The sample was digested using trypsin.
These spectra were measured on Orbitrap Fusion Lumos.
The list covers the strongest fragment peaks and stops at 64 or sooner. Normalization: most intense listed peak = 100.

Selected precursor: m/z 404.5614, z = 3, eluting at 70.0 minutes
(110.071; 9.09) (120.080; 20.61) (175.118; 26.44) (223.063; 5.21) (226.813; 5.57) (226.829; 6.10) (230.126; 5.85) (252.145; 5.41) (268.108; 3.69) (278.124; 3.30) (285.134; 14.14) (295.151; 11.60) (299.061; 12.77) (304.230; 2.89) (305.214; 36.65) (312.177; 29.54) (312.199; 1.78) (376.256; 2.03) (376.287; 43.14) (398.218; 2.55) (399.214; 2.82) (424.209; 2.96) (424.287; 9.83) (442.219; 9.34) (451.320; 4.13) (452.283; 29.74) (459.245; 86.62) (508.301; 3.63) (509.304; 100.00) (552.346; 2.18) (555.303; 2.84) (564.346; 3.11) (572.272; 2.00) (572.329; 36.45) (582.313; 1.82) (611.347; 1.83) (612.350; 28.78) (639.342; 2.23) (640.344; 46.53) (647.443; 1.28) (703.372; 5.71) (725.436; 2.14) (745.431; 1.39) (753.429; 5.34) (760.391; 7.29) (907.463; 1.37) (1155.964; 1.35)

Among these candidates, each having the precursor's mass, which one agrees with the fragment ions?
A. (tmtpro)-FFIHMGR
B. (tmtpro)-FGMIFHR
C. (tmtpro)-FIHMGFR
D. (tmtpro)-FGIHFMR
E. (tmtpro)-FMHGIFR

Candidate B: (tmtpro)-FGMIFHR.

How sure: near certain, 99%
Identified fragments:
509.304	b2+
459.245	y3+
640.344	b3+
305.214	intact tag
572.329	y4+
452.283	b1+
312.177	y2+
612.350	a3+
175.118	y1+
120.080	Imm-F
285.134	int FH
295.151	y2-NH3+
424.287	a1+
442.219	y3-NH3+
110.071	Imm-H
760.391	y6+
230.126	y3++
703.372	y5+
753.429	b4+
555.303	y4-NH3+
398.218	int IFH
725.436	a4+